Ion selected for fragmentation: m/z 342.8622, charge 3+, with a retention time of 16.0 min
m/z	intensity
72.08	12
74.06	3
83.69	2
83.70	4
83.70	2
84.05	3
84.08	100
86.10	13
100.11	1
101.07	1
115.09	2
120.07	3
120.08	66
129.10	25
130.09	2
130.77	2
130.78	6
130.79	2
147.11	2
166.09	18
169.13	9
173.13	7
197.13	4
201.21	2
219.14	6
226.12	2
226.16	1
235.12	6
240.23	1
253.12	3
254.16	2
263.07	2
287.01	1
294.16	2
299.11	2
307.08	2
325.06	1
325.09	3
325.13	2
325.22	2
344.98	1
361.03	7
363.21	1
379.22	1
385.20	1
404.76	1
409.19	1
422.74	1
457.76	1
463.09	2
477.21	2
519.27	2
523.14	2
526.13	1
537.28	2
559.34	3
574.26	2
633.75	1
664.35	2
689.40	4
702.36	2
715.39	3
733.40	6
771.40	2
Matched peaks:
72.08	immonium V
84.08	immonium K-NH3
120.08	immonium F
166.09	y1
226.16	b2
253.12	y2
325.22	b3
363.21	internal KPH
379.22	b7-NH3^2+
409.19	internal PHSS
422.74	b8-NH3^2+
477.21	y4
559.34	internal PVKPH
574.26	y5
702.36	y6
Candidate: KPVKPHSSF
P(correct): 95%
PTMs: none
Monoisotopic mass: 1025.5658 Da
Precursor mass error: -1.0 ppm
Explained intensity: 56%
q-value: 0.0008
From protein: Protein PRRC2C (PRRC2C, Q9Y520)
Precursor neutral mass: 1025.565 Da

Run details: The sample originates from Homo sapiens. The sample: material: leukemic blasts; clinical group: acute myeloid leukemia; extract: MHC class I peptides. Keep in mind that nobody digested this sample with a protease before measuring it. Measurements were performed with Q Exactive HF as the instrument.